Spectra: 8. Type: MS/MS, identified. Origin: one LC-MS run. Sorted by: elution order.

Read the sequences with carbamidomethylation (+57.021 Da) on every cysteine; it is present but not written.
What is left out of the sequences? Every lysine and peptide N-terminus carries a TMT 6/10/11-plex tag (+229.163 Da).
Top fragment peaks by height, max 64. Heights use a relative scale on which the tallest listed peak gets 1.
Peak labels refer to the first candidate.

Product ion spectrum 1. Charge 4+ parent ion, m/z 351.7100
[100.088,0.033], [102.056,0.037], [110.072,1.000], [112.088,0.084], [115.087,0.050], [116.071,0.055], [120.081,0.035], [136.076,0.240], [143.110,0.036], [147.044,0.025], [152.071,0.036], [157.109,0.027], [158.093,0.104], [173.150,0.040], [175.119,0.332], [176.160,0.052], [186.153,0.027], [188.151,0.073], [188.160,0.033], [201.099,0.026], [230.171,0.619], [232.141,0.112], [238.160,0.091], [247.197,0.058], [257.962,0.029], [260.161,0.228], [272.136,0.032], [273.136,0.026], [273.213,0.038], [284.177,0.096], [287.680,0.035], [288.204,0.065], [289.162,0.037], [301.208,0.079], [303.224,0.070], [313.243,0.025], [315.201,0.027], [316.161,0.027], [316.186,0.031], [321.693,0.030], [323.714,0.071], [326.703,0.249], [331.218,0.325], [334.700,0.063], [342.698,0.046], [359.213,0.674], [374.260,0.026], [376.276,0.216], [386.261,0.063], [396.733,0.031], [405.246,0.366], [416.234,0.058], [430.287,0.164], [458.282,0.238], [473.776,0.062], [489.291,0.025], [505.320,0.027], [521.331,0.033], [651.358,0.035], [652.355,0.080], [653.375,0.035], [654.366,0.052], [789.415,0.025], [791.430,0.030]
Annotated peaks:
m/z 110.07: imm. H
m/z 359.21: b1
m/z 230.17: tag ion
m/z 405.25: y4^2
m/z 175.12: y1
m/z 331.22: a1
m/z 136.08: imm. Y
m/z 458.28: b2
m/z 430.29: a2
m/z 158.09: y1-NH3
m/z 112.09: imm. R-NH3
m/z 323.71: y3^2
m/z 473.78: y5^2
m/z 102.06: imm. E
m/z 289.16: y2
m/z 521.33: int(YK)
m/z 272.14: y2-NH3
m/z 396.73: y4-NH3^2
m/z 316.19: y5^3
m/z 315.20: y3-NH3^2
m/z 157.11: y1-H2O
Sequences that fit:
* EVHYKNR - 99%
Elemental formula: C57[13C]8H104N16[15N]2O16
Mass error: +1.6 ppm
Source protein: Four and a half LIM domains protein 1 (Fhl1, P97447)
Protein's organism: Mus musculus

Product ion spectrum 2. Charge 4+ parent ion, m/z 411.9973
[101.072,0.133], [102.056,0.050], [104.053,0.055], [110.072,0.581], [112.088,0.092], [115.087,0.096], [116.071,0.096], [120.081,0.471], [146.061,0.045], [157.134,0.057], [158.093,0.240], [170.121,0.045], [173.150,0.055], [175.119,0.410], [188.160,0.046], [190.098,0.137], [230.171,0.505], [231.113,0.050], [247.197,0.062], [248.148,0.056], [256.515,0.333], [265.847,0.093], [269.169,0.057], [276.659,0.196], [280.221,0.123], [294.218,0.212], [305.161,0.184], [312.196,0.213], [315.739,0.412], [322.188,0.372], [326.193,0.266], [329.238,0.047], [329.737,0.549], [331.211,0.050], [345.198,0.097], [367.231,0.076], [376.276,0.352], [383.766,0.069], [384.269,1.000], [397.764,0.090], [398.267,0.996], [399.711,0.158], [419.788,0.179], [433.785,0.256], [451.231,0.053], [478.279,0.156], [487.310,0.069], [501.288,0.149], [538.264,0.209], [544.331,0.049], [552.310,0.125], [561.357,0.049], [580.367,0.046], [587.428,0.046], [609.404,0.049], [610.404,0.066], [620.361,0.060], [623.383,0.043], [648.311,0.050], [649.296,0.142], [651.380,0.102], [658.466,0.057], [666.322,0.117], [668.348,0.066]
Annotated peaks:
m/z 398.27: b3^2
m/z 110.07: imm. H
m/z 329.74: b2^2
m/z 230.17: tag ion
m/z 120.08: imm. F
m/z 175.12: y1
m/z 322.19: y2
m/z 433.79: b4^2
m/z 158.09: y1-NH3
m/z 294.22: b1^2
m/z 538.26: y4
m/z 305.16: y2-NH3
m/z 649.30: y5-NH3
m/z 101.07: imm. Q
m/z 666.32: y5
m/z 265.85: b3^3
m/z 112.09: imm. R-NH3
m/z 658.47: b2
m/z 451.23: y3
m/z 648.31: y5-H2O
m/z 102.06: imm. E
m/z 587.43: b1
Sequences that fit:
* KAHALQSEFR - 99%
Elemental formula: C68[13C]8H123N19[15N]2O19
Mass error: +5.3 ppm
Source protein: Nebulin-related-anchoring protein (Nrap, Q80XB4)
Protein's organism: Mus musculus

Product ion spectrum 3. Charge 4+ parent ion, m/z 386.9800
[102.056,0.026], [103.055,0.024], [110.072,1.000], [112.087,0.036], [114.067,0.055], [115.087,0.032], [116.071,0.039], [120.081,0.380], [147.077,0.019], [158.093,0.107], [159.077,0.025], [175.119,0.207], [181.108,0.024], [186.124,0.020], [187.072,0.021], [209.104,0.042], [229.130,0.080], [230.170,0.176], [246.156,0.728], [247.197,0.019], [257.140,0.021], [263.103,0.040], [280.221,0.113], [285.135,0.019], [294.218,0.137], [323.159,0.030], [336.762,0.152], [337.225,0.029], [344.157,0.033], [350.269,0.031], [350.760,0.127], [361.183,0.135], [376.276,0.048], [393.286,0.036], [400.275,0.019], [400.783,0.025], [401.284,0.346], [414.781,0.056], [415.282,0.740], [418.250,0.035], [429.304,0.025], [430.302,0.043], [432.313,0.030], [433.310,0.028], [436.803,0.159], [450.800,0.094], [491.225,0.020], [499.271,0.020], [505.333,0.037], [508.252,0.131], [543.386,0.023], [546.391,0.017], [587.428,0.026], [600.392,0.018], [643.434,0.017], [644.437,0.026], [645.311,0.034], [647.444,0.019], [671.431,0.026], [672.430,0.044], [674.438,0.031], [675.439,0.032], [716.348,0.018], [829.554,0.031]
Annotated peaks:
m/z 110.07: imm. H
m/z 415.28: b3^2
m/z 246.16: y2
m/z 120.08: imm. F
m/z 175.12: y1
m/z 230.17: tag ion
m/z 294.22: b1^2
m/z 361.18: y3
m/z 508.25: y4
m/z 350.76: b2^2
m/z 158.09: y1-NH3
m/z 450.80: b4^2
m/z 229.13: y2-NH3
m/z 209.10: int(AH)
m/z 263.10: int(FD)
m/z 112.09: imm. R-NH3
m/z 645.31: y5
m/z 344.16: y3-NH3
m/z 829.55: b3
m/z 323.16: y5^2
m/z 102.06: imm. E
m/z 587.43: b1
m/z 159.08: int(DA-CO)
m/z 181.11: int(AH-CO)
m/z 257.14: int(HF-CO)
m/z 187.07: int(DA)
m/z 491.23: y4-NH3
m/z 285.14: int(HF)
m/z 716.35: y6
Sequences that fit:
* KIEAHFDAR - 99%
Elemental formula: C64[13C]8H115N17[15N]2O18
Mass error: +2.1 ppm
Source protein: Titin (Ttn, A2ASS6)
Protein's organism: Mus musculus

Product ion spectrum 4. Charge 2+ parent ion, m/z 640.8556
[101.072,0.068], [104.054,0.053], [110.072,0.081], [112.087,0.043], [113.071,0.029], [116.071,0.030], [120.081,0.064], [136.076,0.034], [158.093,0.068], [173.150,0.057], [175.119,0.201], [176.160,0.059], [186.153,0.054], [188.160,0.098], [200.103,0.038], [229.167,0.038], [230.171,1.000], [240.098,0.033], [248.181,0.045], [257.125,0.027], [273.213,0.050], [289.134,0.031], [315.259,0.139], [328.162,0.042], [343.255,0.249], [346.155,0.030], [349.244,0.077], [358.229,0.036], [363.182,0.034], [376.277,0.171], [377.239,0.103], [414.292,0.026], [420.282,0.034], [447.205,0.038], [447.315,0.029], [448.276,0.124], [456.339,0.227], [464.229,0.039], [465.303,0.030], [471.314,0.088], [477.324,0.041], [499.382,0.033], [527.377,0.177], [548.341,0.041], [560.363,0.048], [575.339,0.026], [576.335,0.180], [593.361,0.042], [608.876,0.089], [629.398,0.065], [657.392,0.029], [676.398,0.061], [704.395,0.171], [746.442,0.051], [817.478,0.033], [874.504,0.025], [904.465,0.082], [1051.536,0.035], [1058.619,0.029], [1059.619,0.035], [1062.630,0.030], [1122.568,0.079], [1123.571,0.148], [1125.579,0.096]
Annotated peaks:
m/z 230.17: tag ion
m/z 175.12: y1
m/z 576.34: b3
m/z 704.40: b4
m/z 448.28: b2
m/z 377.24: b1
m/z 904.47: y8
m/z 349.24: a1
m/z 101.07: imm. Q
m/z 158.09: y1-NH3
m/z 120.08: imm. F
m/z 676.40: a4
m/z 104.05: imm. M
m/z 112.09: imm. R-NH3
m/z 328.16: int(AQQ)
m/z 548.34: a3
m/z 464.23: y4
m/z 447.21: y4-NH3
m/z 363.18: y3
m/z 420.28: a2
m/z 817.48: b5
m/z 289.13: y2-NH3
m/z 346.16: y3-NH3
Sequences that fit:
* FAQQITGMR - 99%
Elemental formula: C53[13C]4H94N15[15N]O15S
Mass error: +4.4 ppm
Source protein: Ras-related protein Rab-12 (Rab12, P35283)
Protein's organism: Mus musculus

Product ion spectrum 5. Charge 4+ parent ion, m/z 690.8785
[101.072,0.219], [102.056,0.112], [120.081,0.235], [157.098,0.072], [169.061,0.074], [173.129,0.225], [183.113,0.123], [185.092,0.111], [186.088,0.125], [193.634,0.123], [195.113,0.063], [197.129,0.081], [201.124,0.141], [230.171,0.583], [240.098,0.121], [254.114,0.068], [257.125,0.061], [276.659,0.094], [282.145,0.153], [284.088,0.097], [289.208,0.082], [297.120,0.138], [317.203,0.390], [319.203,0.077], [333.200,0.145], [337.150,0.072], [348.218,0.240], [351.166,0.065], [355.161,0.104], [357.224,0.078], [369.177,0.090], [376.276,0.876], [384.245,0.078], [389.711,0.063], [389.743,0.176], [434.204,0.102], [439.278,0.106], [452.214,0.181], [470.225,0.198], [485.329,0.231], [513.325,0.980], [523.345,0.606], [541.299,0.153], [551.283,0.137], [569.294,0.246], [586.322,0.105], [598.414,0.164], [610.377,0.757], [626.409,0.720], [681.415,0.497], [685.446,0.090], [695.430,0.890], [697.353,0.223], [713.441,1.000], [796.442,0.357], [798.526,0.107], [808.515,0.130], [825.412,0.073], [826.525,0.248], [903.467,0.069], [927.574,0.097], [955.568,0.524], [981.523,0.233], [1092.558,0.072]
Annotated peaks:
m/z 713.44: b5
m/z 513.33: b3
m/z 695.43: b5-H2O
m/z 376.28: y1
m/z 610.38: y3
m/z 626.41: b4
m/z 523.35: y2
m/z 230.17: tag ion
m/z 955.57: b7
m/z 681.42: y4
m/z 317.20: b1
m/z 796.44: y5
m/z 826.53: b6
m/z 569.29: int(PPSSTV)
m/z 120.08: imm. F
m/z 981.52: y7
m/z 485.33: a3
m/z 173.13: int(IS-CO)
m/z 101.07: imm. Q
m/z 470.23: int(PPSST)
m/z 598.41: a4
m/z 282.15: int(PPS)
m/z 201.12: int(IS)
m/z 808.52: b6-H2O
m/z 186.09: int(QG)
m/z 183.11: int(IS-H2O)
m/z 102.06: imm. E
m/z 185.09: int(PS)
m/z 798.53: a6
m/z 927.57: a7
m/z 369.18: int(PPSS)
m/z 685.45: a5
m/z 289.21: a1
m/z 197.13: int(PV)
m/z 157.10: int(PS-CO)
m/z 1092.56: y8-NH3
m/z 903.47: y15^2
m/z 195.11: int(PP)
m/z 257.13: int(QQ)
Sequences that fit:
* SPVISIEPPSSTVQQGQDASFK - 99%
Elemental formula: C116[13C]8H200N28[15N]2O40
Mass error: +3.7 ppm
Source protein: Basement membrane-specific heparan sulfate proteoglycan core protein (Hspg2, Q05793)
Protein's organism: Mus musculus

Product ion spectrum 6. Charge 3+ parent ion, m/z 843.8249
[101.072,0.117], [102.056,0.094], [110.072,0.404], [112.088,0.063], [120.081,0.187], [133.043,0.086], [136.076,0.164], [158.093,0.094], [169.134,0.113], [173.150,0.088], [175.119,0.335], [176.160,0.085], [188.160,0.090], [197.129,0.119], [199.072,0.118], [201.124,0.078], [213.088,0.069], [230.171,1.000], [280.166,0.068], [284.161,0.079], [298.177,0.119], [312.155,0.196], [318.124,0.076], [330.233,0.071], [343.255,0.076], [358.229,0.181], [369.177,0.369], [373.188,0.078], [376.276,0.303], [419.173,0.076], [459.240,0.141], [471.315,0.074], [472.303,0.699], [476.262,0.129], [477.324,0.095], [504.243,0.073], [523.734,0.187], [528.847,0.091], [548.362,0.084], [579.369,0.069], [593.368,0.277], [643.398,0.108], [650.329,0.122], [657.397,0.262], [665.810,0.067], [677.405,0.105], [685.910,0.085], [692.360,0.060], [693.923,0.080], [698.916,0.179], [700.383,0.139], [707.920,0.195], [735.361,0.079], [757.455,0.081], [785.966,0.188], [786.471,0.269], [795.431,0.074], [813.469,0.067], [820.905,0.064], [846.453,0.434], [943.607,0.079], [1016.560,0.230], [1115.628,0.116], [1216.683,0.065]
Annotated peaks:
m/z 230.17: tag ion
m/z 472.30: b4^2
m/z 846.45: y7
m/z 175.12: y1
m/z 593.37: b6^2
m/z 786.47: b10^2 isotope
m/z 657.40: b7^2
m/z 1016.56: y9
m/z 707.92: b8^2
m/z 785.97: b10^2
m/z 358.23: b1
m/z 698.92: b8-H2O^2
m/z 650.33: y5
m/z 298.18: int(PVT)
m/z 101.07: imm. Q
m/z 1115.63: y10
m/z 102.06: imm. E
m/z 158.09: y1-NH3
m/z 528.85: b5^2
m/z 133.04: imm. C(cam)
m/z 757.46: b9^2
m/z 943.61: b4
m/z 419.17: y3-NH3
m/z 318.12: y2-NH3
m/z 471.32: b2
m/z 330.23: a1
m/z 280.17: int(PVT-H2O)
m/z 1216.68: y11
m/z 112.09: imm. R-NH3
Sequences that fit:
* QLKDIEQTVGLPVTLTCR - 99%
Elemental formula: C105[13C]8H195N27[15N]2O33S
Mass error: +5.0 ppm
Source protein: Titin (Ttn, A2ASS6)
Protein's organism: Mus musculus

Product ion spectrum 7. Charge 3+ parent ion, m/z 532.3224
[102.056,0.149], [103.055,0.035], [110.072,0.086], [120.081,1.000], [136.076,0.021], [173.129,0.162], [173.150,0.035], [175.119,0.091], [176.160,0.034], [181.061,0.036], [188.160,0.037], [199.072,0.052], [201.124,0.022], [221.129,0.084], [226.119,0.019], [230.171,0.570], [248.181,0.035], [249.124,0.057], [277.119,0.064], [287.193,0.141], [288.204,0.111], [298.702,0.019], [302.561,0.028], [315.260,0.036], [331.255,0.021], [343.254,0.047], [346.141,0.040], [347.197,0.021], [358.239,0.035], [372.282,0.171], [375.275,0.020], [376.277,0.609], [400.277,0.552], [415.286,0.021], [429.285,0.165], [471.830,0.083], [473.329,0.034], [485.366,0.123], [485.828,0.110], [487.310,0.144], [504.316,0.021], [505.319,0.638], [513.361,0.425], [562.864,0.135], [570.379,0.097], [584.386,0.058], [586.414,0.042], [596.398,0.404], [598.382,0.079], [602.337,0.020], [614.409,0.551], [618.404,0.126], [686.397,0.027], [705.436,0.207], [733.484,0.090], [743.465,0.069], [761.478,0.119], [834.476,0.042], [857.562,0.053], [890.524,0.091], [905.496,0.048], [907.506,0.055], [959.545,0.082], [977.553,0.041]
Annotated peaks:
m/z 120.08: imm. F
m/z 505.32: y2
m/z 376.28: y1
m/z 230.17: tag ion
m/z 400.28: b2
m/z 614.41: b4
m/z 513.36: b3
m/z 596.40: b4-H2O
m/z 705.44: y4
m/z 372.28: a2
m/z 173.13: int(SL-CO)
m/z 102.06: imm. E
m/z 487.31: y2-H2O
m/z 287.19: b1
m/z 618.40: y3
m/z 485.37: a3
m/z 761.48: b5
m/z 890.52: b6
m/z 733.48: a5
m/z 221.13: int(TF-CO)
m/z 959.55: b7-H2O
m/z 743.47: b5-H2O
m/z 277.12: int(FE)
m/z 249.12: int(TF)
m/z 834.48: y5
m/z 586.41: a4
m/z 977.55: b7
m/z 201.12: int(SL)
Sequences that fit:
* GLITFESLEK - 99%
Elemental formula: C68[13C]8H125N13[15N]2O21
Mass error: +4.4 ppm
Source protein: Plasminogen receptor (KT) (Plgrkt, Q9D3P8)
Protein's organism: Mus musculus

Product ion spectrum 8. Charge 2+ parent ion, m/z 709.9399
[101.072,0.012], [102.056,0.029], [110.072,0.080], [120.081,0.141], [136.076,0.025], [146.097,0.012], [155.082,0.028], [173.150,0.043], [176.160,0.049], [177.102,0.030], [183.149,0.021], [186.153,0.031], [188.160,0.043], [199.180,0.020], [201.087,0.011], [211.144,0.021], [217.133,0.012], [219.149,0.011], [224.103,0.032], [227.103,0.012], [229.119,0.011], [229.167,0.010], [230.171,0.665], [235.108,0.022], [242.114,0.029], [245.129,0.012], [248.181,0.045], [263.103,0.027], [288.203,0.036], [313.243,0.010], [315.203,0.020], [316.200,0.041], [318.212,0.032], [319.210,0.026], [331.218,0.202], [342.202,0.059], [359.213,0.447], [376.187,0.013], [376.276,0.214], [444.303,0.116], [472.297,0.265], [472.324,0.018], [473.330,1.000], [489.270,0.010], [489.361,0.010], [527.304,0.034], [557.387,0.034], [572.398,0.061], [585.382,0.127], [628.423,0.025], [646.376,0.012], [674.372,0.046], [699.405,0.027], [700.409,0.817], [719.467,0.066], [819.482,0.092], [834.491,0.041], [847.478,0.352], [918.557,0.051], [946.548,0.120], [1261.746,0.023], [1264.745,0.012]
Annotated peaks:
m/z 473.33: y2
m/z 700.41: b4
m/z 230.17: tag ion
m/z 359.21: b1
m/z 847.48: b5
m/z 472.30: b2
m/z 376.28: y1
m/z 331.22: a1
m/z 120.08: imm. F
m/z 585.38: b3
m/z 946.55: b6
m/z 444.30: a2
m/z 819.48: a5
m/z 719.47: y4
m/z 572.40: y3
m/z 342.20: int(LLD)
m/z 918.56: a6
m/z 834.49: y5
m/z 557.39: a3
m/z 102.06: imm. E
m/z 263.10: int(DF)
m/z 235.11: int(DF-CO)
m/z 376.19: int(LDF)
m/z 229.12: int(LD)
m/z 489.27: int(LLDF)
Sequences that fit:
* ELLDFVPK - 99%
Elemental formula: C62[13C]8H113N11[15N]2O17
Mass error: +4.6 ppm
Source protein: Ankyrin-1 (Ank1, Q02357)
Protein's organism: Mus musculus

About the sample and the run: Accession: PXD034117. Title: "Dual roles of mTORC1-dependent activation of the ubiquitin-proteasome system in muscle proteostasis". The sample comes from Mus musculus. Experimental condition: material: skeletal muscle. The peptides come from proteins digested with trypsin. These spectra were measured on Q Exactive HF.